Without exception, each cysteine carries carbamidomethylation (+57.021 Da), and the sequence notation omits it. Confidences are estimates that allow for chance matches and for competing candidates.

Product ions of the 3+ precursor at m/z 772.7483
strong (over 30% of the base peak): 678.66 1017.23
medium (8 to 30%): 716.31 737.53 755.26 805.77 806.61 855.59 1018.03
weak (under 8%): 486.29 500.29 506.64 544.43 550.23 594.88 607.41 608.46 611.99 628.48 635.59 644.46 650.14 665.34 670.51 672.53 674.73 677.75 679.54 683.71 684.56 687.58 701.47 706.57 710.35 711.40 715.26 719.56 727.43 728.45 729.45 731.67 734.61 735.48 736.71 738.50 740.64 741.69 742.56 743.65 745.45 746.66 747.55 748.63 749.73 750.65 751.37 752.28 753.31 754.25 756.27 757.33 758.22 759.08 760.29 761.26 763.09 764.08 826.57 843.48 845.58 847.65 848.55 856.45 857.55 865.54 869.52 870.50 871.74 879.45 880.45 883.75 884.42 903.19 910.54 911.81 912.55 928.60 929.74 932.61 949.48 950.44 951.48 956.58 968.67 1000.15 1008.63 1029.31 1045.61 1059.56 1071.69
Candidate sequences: {"LGIPLLVHGEVTHADVDIFDR": "99%"}
Calculated monoisotopic mass: 2315.2274 Da
Observed mass: 2315.223 Da
Residues whose order the peaks leave open: L1-G2, P4-L6, G9-H13, D15-V16, D17-R21
Fragment matches: 678.66 = y18+++, 1017.23 = y18++, 855.59 = y15++, 737.53 = y13++, 716.31 = y19+++, 805.77 = y14++, 879.45 = y7, 950.44 = y8, 951.48 = y8 isotope, 607.41 = b6, 843.48 = b8, 665.34 = y5, 880.45 = y7 isotope

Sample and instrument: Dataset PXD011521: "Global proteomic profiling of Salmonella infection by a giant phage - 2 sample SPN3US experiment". The sample was digested using trypsin. Source instrument: LTQ Orbitrap Velos. Fragment tolerance: 0.5 m/z.